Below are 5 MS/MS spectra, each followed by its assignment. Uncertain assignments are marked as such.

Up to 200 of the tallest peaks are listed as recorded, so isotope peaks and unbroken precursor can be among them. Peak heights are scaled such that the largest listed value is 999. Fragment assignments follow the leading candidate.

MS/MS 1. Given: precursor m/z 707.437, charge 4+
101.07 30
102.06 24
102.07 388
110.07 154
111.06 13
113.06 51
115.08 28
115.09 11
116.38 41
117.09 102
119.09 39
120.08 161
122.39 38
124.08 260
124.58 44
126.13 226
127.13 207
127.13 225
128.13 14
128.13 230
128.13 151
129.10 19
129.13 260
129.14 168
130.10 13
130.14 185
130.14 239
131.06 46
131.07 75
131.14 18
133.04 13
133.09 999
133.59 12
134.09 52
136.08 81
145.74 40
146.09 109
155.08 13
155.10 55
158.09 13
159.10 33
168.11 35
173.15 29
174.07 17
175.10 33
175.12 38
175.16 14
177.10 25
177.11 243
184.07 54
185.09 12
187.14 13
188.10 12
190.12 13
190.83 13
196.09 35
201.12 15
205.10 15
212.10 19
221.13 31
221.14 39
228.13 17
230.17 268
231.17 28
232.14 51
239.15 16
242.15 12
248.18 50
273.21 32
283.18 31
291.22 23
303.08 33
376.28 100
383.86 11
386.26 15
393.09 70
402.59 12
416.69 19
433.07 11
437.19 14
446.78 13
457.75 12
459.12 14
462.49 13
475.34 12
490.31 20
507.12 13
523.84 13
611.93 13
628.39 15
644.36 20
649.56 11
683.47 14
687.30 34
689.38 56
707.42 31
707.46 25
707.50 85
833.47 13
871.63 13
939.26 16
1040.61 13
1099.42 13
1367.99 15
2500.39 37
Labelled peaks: none made
Plausible peptides: none found

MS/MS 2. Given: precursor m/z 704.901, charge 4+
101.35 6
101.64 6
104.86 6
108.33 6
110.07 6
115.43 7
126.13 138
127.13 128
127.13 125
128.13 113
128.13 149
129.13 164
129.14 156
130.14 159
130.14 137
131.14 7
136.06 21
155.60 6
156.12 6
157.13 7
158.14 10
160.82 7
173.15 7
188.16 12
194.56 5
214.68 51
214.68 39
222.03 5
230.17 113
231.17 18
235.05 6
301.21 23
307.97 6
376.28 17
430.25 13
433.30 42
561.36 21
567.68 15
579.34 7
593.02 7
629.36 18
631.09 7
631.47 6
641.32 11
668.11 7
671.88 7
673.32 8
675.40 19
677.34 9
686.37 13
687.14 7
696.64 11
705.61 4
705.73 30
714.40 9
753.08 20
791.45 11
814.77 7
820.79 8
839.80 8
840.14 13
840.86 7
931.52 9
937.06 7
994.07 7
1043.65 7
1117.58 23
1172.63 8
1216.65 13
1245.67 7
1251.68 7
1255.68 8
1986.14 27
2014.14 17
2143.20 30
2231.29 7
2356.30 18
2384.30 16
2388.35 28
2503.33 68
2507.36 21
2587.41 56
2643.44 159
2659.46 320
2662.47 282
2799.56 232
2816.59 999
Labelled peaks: 126.13 reporter ion, 127.13 reporter ion, 127.13 reporter ion, 128.13 reporter ion, 128.13 reporter ion, 129.13 reporter ion, 129.14 reporter ion, 130.14 reporter ion, 130.14 reporter ion, 131.14 reporter ion, 230.17 whole tag, 231.17 whole tag isotope, 301.21 b1, 376.28 y1, 430.25 b2, 433.30 y2, 561.36 y3, 629.36 b12³⁺, 671.88 b9²⁺, 675.40 y4, 686.37 b5, 931.52 y7, 1117.58 y9, 1986.14 a14, 2014.14 b14, 2356.30 a17, 2384.30 b17, 2816.59 p
Plausible peptides:
1) (+229.16)-AEGAQNQGK(+229.16)K(+229.16)GEGAQNQGK(+229.16) (prob. 0.90)

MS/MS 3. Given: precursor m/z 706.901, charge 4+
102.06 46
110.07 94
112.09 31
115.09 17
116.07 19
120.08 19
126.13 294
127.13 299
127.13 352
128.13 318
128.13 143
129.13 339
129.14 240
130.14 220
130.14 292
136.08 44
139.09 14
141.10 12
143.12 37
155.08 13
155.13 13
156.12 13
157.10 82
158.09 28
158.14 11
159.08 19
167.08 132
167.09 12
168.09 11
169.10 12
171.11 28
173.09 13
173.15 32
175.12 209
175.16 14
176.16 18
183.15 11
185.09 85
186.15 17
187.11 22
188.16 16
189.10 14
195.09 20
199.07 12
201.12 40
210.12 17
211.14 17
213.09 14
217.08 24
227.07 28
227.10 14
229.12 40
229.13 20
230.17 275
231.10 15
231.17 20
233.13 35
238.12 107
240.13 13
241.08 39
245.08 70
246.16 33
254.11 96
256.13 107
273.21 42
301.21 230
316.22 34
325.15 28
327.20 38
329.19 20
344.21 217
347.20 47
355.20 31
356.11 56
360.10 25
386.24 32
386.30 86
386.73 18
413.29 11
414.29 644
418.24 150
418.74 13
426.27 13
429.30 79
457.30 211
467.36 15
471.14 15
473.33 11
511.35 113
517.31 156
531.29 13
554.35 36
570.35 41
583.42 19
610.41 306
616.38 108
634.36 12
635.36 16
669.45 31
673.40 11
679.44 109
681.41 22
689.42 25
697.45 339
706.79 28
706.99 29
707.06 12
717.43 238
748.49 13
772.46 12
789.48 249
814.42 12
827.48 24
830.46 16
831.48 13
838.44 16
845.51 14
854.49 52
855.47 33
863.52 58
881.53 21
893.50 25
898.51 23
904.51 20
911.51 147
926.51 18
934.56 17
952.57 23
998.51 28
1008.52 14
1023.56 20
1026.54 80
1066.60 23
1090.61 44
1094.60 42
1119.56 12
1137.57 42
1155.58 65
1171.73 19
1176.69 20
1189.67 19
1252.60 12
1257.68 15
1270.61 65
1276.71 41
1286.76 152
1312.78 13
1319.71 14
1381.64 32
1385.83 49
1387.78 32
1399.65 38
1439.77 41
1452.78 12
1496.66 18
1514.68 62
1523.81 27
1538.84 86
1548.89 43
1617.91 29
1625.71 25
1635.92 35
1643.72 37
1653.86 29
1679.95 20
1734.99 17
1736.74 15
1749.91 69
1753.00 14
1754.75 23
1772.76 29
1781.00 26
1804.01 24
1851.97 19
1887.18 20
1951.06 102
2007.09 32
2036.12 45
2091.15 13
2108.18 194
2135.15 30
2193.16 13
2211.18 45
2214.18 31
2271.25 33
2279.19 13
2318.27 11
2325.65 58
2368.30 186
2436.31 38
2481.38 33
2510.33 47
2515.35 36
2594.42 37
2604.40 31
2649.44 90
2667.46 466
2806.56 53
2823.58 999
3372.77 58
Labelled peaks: 102.06 imm E, 112.09 imm R-NH3, 126.13 reporter ion, 127.13 reporter ion, 127.13 reporter ion, 128.13 reporter ion, 128.13 reporter ion, 129.13 reporter ion, 129.14 reporter ion, 130.14 reporter ion, 130.14 reporter ion, 136.08 imm Y, 158.09 y1-NH3, 175.12 y1, 230.17 whole tag, 231.17 whole tag isotope, 316.22 a1, 344.21 b1, 386.24 y4-H2O²⁺, 386.73 y4-NH3²⁺, 429.30 a2, 457.30 b2, 554.35 b3, 570.35 PK(+229.16)D internal, 635.36 b7-NH3²⁺, 772.46 y4-NH3, 789.48 y4, 830.46 PYPK(+229.16)D internal, 904.51 y5, 911.51 b12²⁺, 1090.61 y7, 1171.73 b6, 1189.67 y8, 1276.71 y9, 1286.76 b7, 1385.83 b8, 1439.77 y10, 1538.84 y11, 1548.89 b9, 1617.91 b10-H2O, 1635.92 b10, 1653.86 y12, 1734.99 b11, 1804.01 b12-H2O, 2036.12 b14, 2091.15 y14-NH3, 2108.18 y14, 2271.25 y15, 2368.30 y16, 2481.38 y17
Plausible peptides:
1) (+229.16)-NLPYPK(+229.16)DVYSVSVDQK(+229.16)ER (prob. 0.99)

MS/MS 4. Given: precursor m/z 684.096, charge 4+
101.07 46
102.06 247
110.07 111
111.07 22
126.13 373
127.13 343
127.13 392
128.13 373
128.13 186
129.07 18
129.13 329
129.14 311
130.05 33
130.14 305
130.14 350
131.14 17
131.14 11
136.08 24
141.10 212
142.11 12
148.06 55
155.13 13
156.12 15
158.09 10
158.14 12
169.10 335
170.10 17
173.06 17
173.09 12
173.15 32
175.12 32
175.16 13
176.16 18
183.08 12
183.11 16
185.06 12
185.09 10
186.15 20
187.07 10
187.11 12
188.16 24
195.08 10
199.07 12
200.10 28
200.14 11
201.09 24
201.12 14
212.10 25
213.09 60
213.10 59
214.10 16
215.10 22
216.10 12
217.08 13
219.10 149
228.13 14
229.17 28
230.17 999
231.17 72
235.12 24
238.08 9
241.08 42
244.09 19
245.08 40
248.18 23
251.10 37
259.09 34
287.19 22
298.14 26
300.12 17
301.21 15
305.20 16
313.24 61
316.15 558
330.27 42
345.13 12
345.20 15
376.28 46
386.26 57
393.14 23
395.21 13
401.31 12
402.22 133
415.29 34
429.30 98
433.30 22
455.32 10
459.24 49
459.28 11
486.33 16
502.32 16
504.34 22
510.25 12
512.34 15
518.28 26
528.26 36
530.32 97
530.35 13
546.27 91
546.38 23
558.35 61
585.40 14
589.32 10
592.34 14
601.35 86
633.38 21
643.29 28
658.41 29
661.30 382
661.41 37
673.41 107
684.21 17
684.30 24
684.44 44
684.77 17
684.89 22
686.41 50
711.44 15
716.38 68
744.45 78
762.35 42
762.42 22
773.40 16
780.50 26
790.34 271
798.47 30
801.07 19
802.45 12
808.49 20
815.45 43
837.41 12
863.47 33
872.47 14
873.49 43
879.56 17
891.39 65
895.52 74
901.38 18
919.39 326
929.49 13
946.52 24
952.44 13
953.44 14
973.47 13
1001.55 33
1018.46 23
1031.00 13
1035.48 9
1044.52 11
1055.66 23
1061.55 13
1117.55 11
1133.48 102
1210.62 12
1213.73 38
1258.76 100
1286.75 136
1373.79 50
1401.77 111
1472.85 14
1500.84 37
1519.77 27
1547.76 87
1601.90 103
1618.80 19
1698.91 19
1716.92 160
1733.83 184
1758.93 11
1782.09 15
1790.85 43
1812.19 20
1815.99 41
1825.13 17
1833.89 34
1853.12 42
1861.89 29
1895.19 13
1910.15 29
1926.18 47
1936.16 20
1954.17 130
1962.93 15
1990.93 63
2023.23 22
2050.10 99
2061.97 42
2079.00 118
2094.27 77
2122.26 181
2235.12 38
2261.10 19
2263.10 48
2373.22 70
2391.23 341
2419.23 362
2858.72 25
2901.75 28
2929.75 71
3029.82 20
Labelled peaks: none made
Plausible peptides: no reliable match

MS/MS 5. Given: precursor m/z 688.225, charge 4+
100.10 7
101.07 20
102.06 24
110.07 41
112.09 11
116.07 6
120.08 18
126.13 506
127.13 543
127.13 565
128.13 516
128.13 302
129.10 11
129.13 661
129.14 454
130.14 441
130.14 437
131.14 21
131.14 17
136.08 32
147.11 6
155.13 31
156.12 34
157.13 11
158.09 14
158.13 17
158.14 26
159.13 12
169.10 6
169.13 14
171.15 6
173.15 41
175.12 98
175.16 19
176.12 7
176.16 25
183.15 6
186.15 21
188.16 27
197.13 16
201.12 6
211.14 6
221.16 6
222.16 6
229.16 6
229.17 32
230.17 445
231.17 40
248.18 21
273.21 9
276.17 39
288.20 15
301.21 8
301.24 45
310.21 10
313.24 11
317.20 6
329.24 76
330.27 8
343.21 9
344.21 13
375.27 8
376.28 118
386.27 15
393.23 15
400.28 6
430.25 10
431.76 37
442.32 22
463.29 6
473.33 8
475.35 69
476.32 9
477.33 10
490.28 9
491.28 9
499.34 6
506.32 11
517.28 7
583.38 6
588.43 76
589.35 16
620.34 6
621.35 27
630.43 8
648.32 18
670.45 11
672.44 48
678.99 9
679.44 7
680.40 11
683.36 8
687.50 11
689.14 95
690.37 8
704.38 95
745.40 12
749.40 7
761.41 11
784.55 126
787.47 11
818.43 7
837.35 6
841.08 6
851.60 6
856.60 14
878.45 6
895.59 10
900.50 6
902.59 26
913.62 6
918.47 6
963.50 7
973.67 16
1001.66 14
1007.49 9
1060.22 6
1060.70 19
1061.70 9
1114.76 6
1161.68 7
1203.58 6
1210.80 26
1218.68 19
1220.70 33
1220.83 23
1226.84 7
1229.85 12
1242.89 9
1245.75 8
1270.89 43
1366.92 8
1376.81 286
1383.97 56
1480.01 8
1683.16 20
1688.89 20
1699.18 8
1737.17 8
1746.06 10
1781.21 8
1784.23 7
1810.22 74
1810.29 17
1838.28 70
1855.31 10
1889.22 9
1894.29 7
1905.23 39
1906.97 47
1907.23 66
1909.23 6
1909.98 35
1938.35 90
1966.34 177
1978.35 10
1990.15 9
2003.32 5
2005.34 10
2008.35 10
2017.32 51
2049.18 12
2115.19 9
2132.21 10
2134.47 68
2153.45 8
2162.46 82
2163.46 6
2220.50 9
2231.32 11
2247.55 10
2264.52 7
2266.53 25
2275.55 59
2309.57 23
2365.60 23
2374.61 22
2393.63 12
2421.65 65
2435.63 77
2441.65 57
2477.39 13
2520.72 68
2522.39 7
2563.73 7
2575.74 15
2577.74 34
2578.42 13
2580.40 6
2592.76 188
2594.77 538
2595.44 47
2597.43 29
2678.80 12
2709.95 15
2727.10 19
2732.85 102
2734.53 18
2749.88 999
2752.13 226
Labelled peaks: none made
Plausible peptides: not identified

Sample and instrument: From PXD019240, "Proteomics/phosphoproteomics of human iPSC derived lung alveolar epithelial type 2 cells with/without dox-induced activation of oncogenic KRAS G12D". The sample is from Homo sapiens. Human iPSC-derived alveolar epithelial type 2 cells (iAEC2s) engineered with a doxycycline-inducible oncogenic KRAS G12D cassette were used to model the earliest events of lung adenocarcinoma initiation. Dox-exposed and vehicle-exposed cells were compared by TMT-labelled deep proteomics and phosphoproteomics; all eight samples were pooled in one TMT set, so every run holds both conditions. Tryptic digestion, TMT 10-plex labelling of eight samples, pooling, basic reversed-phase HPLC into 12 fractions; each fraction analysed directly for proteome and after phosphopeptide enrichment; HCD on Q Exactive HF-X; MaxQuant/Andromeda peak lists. Protease used: trypsin. Source instrument: Q Exactive HF-X. The software merged each recognised isotope cluster into one peak at charge 1.